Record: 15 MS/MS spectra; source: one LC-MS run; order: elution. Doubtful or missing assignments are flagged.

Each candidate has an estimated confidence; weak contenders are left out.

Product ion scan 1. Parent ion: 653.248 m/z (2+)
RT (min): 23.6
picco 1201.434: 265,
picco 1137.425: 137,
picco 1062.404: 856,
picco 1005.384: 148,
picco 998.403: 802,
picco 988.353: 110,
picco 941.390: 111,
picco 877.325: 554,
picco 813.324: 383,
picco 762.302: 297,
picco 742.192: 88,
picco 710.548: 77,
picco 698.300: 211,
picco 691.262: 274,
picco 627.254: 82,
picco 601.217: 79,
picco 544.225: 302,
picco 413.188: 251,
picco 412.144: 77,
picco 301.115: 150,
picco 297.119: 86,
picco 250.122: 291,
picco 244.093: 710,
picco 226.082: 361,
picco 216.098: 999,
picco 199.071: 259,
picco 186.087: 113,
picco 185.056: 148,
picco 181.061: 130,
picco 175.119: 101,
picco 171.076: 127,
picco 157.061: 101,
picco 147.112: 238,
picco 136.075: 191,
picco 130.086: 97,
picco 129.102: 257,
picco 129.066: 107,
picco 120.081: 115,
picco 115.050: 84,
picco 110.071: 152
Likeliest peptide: NEGQDAM[+15.9949]MYCK [good] / NEGQDAMM[+15.9949]YCK [speculative]
Identified fragments (top candidate): 129.10 = y1-H2O+; 130.09 = y1-NH3+; 136.08 = imm. Y; 147.11 = y1+; 186.09 = int(GQ); 216.10 = a2+; 226.08 = b2-H2O+; 244.09 = b2+; 250.12 = y2+; 301.12 = b3+; 412.14 = b4-NH3+; 413.19 = y3+; 544.23 = y4+; 691.26 = y5+; 698.30 = y6-CH4SO+; 762.30 = y6+; 813.32 = y7-CH4SO+; 877.33 = y7+; 941.39 = y8-CH4SO+; 988.35 = y8-NH3+; 998.40 = y9-CH4SO+; 1005.38 = y8+; 1062.40 = y9+

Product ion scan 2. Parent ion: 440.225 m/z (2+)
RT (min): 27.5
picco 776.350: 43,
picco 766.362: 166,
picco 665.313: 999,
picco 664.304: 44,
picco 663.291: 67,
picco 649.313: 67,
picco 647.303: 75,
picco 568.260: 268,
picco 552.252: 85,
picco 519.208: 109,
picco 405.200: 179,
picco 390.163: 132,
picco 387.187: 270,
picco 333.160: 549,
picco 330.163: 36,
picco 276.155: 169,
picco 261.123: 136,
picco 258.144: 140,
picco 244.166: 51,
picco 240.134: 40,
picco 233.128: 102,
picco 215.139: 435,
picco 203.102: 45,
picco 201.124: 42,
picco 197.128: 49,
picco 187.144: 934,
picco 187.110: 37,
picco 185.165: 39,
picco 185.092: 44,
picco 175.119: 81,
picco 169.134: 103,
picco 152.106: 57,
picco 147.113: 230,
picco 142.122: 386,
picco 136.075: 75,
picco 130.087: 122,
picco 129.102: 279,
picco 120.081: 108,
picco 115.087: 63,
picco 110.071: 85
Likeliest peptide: ITP[+15.9949]FEEK [tentative]
Identified fragments: 120.08 = imm. F; 129.10 = y1-H2O+; 130.09 = y1-NH3+; 147.11 = y1+; 187.14 = a2+; 197.13 = b2-H2O+; 215.14 = b2+; 233.13 = int(P[+15.9949]F-CO); 258.14 = y2-H2O+; 261.12 = int(P[+15.9949]F); 276.16 = y2+; 333.16 = y5++; 387.19 = y3-H2O+; 390.16 = int(P[+15.9949]FE); 405.20 = y3+; 519.21 = int(P[+15.9949]FEE); 647.30 = y5-H2O+; 665.31 = y5+; 766.36 = y6+

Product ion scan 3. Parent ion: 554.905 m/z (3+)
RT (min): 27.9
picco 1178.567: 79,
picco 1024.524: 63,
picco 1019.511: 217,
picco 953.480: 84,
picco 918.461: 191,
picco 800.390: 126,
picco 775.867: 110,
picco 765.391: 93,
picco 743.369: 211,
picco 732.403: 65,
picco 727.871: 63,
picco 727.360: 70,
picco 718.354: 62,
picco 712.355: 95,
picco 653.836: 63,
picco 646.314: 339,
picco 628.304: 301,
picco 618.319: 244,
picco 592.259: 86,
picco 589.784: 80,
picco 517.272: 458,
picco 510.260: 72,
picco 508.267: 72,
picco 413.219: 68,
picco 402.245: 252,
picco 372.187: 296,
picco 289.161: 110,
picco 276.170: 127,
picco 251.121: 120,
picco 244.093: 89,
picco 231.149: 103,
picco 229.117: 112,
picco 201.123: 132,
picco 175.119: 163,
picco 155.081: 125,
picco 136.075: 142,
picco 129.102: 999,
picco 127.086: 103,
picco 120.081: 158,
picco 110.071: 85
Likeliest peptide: MFSNPDN[+0.9840]GSPAMTHR [tentative]
Identified fragments: 110.07 = imm. H; 120.08 = imm. F; 175.12 = y1+; 251.12 = a2+; 413.22 = y3+; 592.26 = y11++; 712.36 = y6+

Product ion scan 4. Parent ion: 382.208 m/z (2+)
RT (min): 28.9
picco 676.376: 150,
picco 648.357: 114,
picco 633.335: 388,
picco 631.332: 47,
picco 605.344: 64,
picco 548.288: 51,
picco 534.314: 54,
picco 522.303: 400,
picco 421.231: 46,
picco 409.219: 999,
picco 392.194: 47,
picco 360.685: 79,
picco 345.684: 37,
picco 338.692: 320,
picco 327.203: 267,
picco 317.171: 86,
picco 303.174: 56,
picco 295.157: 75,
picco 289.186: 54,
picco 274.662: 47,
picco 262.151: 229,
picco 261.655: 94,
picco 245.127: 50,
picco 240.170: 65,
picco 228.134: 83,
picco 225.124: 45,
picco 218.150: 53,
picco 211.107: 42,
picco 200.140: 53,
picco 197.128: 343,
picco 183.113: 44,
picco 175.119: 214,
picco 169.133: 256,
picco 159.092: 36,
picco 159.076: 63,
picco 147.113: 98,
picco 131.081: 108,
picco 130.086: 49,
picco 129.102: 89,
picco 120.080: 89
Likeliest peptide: SAT[-18.0106]LFSR [good]
Identified fragments: 120.08 = imm. F; 131.08 = a2+; 159.08 = b2+; 169.13 = int(T[-18.0106]L-CO); 175.12 = y1+; 197.13 = int(T[-18.0106]L); 245.13 = y2-NH3+; 261.66 = y4++; 262.15 = y2+; 303.17 = y5++; 338.69 = y6++; 392.19 = y3-NH3+; 409.22 = y3+; 522.30 = y4+; 605.34 = y5+; 676.38 = y6+

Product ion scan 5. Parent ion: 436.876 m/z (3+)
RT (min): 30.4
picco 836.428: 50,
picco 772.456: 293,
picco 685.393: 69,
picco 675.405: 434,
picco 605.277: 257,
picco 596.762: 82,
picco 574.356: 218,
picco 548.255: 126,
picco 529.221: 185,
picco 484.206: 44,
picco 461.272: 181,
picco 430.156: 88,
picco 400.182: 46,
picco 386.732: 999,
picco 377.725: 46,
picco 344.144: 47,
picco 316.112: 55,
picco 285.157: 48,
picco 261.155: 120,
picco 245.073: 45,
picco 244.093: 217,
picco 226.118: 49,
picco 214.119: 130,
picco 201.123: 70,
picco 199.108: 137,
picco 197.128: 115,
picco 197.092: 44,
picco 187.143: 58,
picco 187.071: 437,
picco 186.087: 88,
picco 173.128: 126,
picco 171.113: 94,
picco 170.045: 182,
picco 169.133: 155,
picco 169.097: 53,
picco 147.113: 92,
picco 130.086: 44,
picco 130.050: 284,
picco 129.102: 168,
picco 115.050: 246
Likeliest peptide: VNADEVGGEALGR, carrying a sodium ion in place of a proton (+21.982 Da) at an undetermined site [tentative]
Identified fragments: 197.09 = b2-NH3+; 214.12 = b2+; 285.16 = b3+; 400.18 = b4+; 529.22 = b5+; 548.26 = y11++; 596.76 = y12-NH3++; 605.28 = y12++

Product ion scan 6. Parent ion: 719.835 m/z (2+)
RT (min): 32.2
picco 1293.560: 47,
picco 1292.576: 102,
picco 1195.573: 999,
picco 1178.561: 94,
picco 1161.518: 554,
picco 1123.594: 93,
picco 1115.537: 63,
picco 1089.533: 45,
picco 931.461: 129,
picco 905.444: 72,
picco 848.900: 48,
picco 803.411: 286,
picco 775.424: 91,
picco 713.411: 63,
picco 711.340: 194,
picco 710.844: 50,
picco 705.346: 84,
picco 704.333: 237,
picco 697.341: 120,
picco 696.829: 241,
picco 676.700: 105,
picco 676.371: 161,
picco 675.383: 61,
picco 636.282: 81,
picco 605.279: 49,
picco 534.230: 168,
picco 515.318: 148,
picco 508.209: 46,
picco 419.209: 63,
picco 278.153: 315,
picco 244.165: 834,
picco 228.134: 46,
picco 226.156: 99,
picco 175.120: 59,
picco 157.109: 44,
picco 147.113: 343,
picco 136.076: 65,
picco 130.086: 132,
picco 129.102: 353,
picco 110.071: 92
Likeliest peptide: RFDDAVVQS[+27.9949]DMK [good]
Identified fragments: 129.10 = y1-H2O+; 130.09 = y1-NH3+; 147.11 = y1+; 278.15 = y2+; 419.21 = b3+; 508.21 = y4+; 534.23 = b4+; 605.28 = b5+; 704.33 = b6+; 710.84 = parent-H2O++; 803.41 = b7+; 905.44 = y8+; 931.46 = b8+; 1161.52 = b10+; 1292.58 = b11+

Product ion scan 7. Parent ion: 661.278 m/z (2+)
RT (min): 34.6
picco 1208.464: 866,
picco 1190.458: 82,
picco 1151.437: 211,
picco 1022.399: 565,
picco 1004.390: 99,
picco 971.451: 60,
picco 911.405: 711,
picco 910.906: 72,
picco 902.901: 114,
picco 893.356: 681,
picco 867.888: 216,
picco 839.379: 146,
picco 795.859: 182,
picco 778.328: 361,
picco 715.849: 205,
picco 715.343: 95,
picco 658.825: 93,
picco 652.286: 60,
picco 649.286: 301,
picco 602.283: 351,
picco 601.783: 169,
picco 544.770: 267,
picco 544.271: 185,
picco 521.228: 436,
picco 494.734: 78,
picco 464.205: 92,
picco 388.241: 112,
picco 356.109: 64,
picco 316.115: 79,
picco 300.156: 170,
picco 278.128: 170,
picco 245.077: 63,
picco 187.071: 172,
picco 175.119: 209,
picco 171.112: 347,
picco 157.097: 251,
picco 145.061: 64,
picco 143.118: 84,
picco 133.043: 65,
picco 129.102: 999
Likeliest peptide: LGEEDEQGWCR [firm]
Identified fragments: 143.12 = a2+; 171.11 = b2+; 175.12 = y1+; 187.07 = int(GE); 245.08 = int(ED); 278.13 = y2+; 300.16 = b3+; 316.12 = int(GEE); 464.21 = y3+; 521.23 = y4+; 649.29 = y5+; 778.33 = y6+; 893.36 = y7+; 1004.39 = y8-H2O+; 1022.40 = y8+; 1151.44 = y9+; 1190.46 = y10-H2O+; 1208.46 = y10+

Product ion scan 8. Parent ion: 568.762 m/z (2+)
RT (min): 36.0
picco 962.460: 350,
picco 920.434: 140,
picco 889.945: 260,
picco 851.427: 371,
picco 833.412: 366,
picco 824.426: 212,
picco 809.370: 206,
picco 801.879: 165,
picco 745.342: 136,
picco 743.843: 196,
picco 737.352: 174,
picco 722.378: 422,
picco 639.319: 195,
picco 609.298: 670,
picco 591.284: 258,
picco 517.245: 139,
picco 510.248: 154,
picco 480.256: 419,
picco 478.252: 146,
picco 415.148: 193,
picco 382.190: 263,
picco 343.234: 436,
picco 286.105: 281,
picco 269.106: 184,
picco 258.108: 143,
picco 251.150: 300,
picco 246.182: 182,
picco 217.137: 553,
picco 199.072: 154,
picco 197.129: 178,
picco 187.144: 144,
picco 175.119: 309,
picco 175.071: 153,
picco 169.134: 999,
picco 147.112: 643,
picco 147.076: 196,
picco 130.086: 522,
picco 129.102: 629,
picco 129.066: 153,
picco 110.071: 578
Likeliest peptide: SSE[-18.0106]EIESAFR [tentative] / SSEE[-18.0106]IESAFR [speculative]
Identified fragments (top candidate): 147.08 = a2+; 175.07 = b2+; 175.12 = y1+; 258.11 = a3+; 286.11 = b3+; 415.15 = b4+; 480.26 = y4+; 591.28 = y5-H2O+; 609.30 = y5+; 722.38 = y6+; 833.41 = y7-H2O+; 851.43 = y7+; 962.46 = y8+

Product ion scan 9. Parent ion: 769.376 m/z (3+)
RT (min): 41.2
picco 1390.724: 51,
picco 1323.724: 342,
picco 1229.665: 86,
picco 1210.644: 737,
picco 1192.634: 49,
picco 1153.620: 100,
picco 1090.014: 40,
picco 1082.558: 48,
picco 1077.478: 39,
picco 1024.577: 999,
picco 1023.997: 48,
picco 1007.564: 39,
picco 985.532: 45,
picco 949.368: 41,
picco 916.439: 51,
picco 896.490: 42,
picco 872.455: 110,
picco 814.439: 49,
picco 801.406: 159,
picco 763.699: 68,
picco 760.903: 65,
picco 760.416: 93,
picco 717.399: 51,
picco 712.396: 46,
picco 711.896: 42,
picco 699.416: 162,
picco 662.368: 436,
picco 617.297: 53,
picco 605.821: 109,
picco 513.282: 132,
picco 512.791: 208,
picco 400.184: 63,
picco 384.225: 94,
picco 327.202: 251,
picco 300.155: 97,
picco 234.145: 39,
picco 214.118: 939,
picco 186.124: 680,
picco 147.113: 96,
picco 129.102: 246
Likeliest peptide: KMEEVCGGDKPFLAPNDLQSK [good]
Identified fragments: 129.10 = y1-H2O+; 147.11 = y1+; 234.15 = y2+; 617.30 = b5+; 763.70 = parent-NH3+++; 801.41 = y7+; 872.46 = y8+; 916.44 = b17++; 949.37 = b9+; 985.53 = y9+; 1024.00 = y19++; 1077.48 = b10+; 1229.67 = y11+

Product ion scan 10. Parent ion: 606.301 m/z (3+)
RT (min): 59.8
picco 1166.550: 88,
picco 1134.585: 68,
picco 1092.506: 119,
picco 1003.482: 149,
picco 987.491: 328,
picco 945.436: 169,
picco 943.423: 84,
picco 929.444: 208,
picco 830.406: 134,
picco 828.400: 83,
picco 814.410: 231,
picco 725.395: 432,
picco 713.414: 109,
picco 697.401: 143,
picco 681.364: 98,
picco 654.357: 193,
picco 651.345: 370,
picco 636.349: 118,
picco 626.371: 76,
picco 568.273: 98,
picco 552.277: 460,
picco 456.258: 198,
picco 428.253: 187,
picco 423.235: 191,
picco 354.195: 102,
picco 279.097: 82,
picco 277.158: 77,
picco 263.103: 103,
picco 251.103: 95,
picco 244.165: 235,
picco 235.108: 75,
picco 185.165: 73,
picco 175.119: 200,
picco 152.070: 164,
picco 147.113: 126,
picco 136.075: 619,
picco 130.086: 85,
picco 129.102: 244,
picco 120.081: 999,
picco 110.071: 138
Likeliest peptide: no reliable match

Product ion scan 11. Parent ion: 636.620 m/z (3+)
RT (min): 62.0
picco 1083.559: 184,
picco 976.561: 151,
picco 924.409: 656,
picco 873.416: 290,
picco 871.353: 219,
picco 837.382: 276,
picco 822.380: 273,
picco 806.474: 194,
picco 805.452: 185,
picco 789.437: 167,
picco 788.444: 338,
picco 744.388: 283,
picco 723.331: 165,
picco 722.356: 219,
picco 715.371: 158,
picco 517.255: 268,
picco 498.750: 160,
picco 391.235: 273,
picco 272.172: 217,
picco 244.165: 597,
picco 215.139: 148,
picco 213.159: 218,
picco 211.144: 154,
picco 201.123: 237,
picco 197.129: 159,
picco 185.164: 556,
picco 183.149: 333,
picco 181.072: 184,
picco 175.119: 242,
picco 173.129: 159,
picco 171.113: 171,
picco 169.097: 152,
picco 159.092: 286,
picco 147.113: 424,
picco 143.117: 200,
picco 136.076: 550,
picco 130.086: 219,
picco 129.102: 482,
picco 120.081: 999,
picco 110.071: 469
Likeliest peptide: WNSPAEEGLSDCEVFPK [good]
Identified fragments: 120.08 = imm. F; 129.10 = y1-H2O+; 130.09 = y1-NH3+; 147.11 = y1+; 159.09 = imm. W; 244.17 = y2+; 391.24 = y3+; 722.36 = y6+; 837.38 = y7+; 871.35 = b8+; 924.41 = y8+

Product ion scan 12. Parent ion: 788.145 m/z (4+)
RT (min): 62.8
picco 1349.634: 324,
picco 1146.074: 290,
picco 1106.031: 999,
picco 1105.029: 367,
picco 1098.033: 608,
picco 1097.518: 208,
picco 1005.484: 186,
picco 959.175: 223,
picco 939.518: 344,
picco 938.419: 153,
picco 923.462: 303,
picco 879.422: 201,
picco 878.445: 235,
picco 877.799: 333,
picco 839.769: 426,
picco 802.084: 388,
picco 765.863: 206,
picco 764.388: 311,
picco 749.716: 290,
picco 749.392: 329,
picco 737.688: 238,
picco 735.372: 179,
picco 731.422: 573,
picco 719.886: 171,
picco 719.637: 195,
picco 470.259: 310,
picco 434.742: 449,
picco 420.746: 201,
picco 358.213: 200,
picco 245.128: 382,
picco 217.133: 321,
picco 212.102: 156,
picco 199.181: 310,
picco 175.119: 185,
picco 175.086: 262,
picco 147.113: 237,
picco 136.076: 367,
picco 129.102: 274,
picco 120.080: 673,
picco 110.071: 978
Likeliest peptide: YRGIIQHAPNLENIELYW[+15.9949]NSYNNRR [speculative]
Identified fragments: 110.07 = imm. H; 136.08 = imm. Y; 175.12 = y1+; 212.10 = int(PN); 434.74 = b7++; 470.26 = b8++; 731.42 = b6+; 737.69 = y17+++; 765.86 = y11++; 879.42 = y13++; 923.46 = y7+; 939.52 = b8+; 1097.52 = y17-NH3++; 1106.03 = y17++

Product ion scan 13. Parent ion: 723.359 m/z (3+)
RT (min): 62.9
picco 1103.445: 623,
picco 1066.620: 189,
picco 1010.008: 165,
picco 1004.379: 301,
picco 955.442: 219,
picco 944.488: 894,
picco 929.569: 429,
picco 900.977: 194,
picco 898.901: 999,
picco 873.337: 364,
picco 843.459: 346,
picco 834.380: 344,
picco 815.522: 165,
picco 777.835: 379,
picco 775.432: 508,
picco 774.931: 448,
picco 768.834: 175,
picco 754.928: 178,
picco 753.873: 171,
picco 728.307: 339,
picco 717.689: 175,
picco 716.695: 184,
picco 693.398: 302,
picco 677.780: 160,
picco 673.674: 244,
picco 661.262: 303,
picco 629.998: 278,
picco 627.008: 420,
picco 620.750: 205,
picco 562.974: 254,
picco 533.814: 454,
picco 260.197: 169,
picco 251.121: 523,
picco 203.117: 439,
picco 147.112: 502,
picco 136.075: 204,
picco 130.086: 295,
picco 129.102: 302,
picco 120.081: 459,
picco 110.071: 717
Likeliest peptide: FMSDHYLEVLREPAVFGR selected as M+2 [good]
Identified fragments: 110.07 = imm. H; 120.08 = imm. F; 136.08 = imm. Y; 251.12 = a2+; 630.00 = y16+++; 673.67 = y17+++; 693.40 = y12++; 716.70 = parent-H2O+++; 774.93 = y13++; 775.43 = y13++ isotope; 843.46 = y14++; 900.98 = y15++; 944.49 = y16++; 1010.01 = y17++

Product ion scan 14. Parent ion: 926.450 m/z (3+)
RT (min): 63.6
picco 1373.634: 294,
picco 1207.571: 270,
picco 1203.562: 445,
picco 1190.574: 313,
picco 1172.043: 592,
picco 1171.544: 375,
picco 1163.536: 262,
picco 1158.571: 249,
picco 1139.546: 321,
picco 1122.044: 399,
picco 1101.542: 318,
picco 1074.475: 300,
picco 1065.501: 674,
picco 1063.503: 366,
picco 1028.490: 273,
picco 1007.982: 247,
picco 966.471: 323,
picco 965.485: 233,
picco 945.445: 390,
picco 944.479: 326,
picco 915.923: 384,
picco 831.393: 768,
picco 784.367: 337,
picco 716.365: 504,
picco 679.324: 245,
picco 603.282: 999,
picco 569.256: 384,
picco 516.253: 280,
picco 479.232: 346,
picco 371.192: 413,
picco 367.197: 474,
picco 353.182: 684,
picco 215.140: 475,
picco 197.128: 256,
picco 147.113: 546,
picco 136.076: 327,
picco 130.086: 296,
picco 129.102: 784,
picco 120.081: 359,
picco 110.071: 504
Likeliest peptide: ELQYIDAISNKQGELENYVSDGYK selected as M+1 [firm]
Identified fragments: 129.10 = y1-H2O+; 130.09 = y1-NH3+; 136.08 = imm. Y; 147.11 = y1+; 215.14 = a2+; 353.18 = b3-H2O+; 367.20 = y3+; 371.19 = b3+; 516.25 = b4-H2O+; 569.26 = y5+; 831.39 = y7+; 915.92 = y16++; 945.45 = y8+; 1007.98 = y18++; 1065.50 = y19++; 1074.48 = y9+; 1122.04 = y20++; 1139.55 = b20-NH3++; 1203.56 = y21++; 1373.63 = y12+

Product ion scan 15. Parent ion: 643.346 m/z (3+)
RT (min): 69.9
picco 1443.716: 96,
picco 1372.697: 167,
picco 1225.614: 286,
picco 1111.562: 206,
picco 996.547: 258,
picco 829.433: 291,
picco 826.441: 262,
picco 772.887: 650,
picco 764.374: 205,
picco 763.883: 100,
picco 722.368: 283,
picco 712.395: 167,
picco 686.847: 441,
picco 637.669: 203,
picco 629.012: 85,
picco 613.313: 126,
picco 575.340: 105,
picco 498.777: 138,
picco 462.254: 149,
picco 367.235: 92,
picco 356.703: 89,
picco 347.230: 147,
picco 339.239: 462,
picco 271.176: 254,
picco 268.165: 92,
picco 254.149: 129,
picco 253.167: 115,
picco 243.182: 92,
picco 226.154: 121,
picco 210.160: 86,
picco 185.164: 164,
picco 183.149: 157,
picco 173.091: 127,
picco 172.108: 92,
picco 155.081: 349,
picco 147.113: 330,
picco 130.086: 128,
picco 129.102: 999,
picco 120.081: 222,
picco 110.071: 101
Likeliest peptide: [+43.0058]-KVITAFNDGLNHLDSLK [good]
Identified fragments: 110.07 = imm. H; 120.08 = imm. F; 129.10 = y1-H2O+; 130.09 = y1-NH3+; 147.11 = y1+; 155.08 = int(TA-H2O); 172.11 = b1+; 173.09 = int(TA); 243.18 = a2+; 253.17 = b2-H2O+; 254.15 = b2-NH3+; 271.18 = b2+; 347.23 = y3+; 356.70 = y6++; 367.24 = b3-NH3+; 462.25 = y4+; 498.78 = y9++; 575.34 = y5+; 613.31 = y11++; 637.67 = parent-NH3+++; 686.85 = y12++; 712.40 = y6+; 722.37 = y13++; 763.88 = y14-H2O++; 764.37 = y14-NH3++; 772.89 = y14++; 826.44 = y7+; 829.43 = y15++; 996.55 = y9+; 1111.56 = y10+; 1225.61 = y11+; 1372.70 = y12+; 1443.72 = y13+

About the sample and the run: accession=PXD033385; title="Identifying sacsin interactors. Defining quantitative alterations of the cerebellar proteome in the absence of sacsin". The study covers Homo sapiens and Mus musculus. Conditions of this sample: strain: C57BL/6; material: cerebellum; genotype: Sacs knockout; extract: whole tissue lysate (8 M urea); method: Orbitrap Exploris 480. The proteins underwent trypsin digestion. Fragmented by HCD.